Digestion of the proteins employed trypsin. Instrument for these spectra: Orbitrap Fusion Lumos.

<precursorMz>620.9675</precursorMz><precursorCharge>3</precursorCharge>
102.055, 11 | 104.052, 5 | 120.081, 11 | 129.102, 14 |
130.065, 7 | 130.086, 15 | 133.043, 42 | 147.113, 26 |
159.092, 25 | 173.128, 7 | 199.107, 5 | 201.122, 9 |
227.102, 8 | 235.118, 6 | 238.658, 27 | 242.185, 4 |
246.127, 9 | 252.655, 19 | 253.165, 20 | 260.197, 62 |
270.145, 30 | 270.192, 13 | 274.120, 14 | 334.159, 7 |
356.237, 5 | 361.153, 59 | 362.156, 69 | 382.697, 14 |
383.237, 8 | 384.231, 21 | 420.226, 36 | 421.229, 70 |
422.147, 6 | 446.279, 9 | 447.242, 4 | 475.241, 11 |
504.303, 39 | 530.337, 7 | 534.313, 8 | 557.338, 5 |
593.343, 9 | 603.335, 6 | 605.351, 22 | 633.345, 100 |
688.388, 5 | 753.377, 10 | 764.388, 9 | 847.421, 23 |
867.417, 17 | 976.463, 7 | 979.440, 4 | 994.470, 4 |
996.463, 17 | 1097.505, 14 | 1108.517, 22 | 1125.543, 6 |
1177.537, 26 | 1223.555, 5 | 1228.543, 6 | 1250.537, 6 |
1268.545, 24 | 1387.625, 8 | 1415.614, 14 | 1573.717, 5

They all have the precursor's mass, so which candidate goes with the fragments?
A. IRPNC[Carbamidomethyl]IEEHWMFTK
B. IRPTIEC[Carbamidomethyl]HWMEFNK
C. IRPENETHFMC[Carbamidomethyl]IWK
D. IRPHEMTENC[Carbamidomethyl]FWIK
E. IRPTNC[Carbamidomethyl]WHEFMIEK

D, peptide IRPHEMTENC[Carbamidomethyl]FWIK.

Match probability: 0.99
Fragment assignments: 102.055 Imm-E; 104.052 Imm-M; 120.081 Imm-F; 129.102 y1-H2O; 130.086 y1-NH3; 133.043 Imm-C(cam); 147.113 y1; 159.092 Imm-W; 235.118 internal PH; 242.185 y2-H2O; 252.655 b4++; 253.165 b2-NH3; 260.197 y2; 270.192 b2; 382.697 b6++; 422.147 internal NC[Carbamidomethyl]F; 446.279 y3; 447.242 internal FWI; 504.303 b4; 593.343 y4; 605.351 a5; 633.345 b5; 753.377 y5; 764.388 b6; 847.421 b7-H2O; 867.417 y6; 976.463 b8-H2O; 979.440 y7-NH3; 994.470 b8; 996.463 y7; 1097.505 y8; 1108.517 b9; 1228.543 y9; 1250.537 b10-H2O; 1268.545 b10; 1387.625 a11; 1415.614 b11